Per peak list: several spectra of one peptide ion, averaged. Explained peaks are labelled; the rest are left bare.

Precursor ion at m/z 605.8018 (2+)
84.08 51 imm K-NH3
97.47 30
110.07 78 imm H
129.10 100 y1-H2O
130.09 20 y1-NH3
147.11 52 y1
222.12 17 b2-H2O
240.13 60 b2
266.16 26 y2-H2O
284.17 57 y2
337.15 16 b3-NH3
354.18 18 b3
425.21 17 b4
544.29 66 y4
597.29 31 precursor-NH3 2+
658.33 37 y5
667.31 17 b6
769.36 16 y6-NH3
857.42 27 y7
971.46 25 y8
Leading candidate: Q[Gln->pyro-Glu]KNAQNPYHK, 0.99
PTMs: cyclisation to pyroglutamate on Q1
Bonds covered: 7 of 9
Protein match: Dipeptide-binding protein (dppA, P23847)
Location: 125-134
Organism: Escherichia coli

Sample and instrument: The specimen is from Escherichia coli. Ions fragmented via HCD.